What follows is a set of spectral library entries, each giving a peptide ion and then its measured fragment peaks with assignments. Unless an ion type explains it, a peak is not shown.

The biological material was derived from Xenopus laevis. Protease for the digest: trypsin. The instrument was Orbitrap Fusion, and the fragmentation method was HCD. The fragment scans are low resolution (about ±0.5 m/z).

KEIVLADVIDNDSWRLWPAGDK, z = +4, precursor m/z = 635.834
(129.2 33) y1-H2O
(244.1 14) y2-H2O or y5^2
(262.3 15) y2
(319.2 13) y3
(385.2 14) b7^2
(470.4 23) b4
(487.2 64) y5
(488.4 25) y5 M+1
(583.3 28) b5
(584.4 13) b5 M+1
(723.1 36) y12^2
(769.4 74) b7
(770.4 38) b7 M+1
(780.6 100) y13^2
(837.0 75) y14^2
(868.4 45) b8
(944.3 10) y16^2
Confidence in the match: 0.99

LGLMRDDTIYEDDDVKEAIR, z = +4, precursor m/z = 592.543
(136.1 100) Y immonium
(143.1 10) a2
(171.1 18) b2
(175.1 13) y1
(288.1 7) y2
(308.8 14) y5^2
(358.2 31) y6^2
(359.2 34) y3
(473.3 23) y8^2
(488.3 48) y4
(489.2 14) y4 M+1
(530.7 33) y9^2
(595.4 43) y10^2
(616.3 53) y5
(617.3 24) y5 M+1
(677.0 94) y11^2
(695.4 17) y17^3
(715.4 25) y6
(733.3 40) y12^2 or y18^3
(752.1 94) y19^3
(801.4 29) b7
(830.5 18) y7
(874.4 14) a8
(884.4 23) b8-H2O
(902.4 76) b8
(903.4 40) b8 M+1
(945.4 18) y8
(946.4 7) y8 M+1
(987.5 11) a9
(1015.4 15) b9
(1016.6 12) b9 M+1
(1060.5 37) y9
(1061.6 23) y9 M+1
(1171.6 6) y10-H2O
(1189.6 17) y10
(1190.6 12) y10 M+1
(1352.5 9) y11
(1353.7 8) y11 M+1
Confidence in the match: 0.99

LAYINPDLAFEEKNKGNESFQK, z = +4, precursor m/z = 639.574
(129.1 37) y1-H2O
(136.0 100) Y immonium
(147.1 19) y1
(157.1 51) a2
(185.0 41) b2
(348.1 16) b3
(491.3 9) y4-H2O
(590.6 27) y15^3 or y10^2
(661.3 64) y17^3
(792.9 30) y13^2
(809.4 17) y7
(828.5 35) y14^2
(885.1 29) y15^2
(942.6 22) y16^2
(982.2 20) y17-H2O^2
(991.0 95) y17^2
(1048.2 41) y18^2
(1051.5 12) y9
(1104.5 8) y19^2
(1179.6 9) y10
(1308.6 6) y11
Confidence in the match: 0.99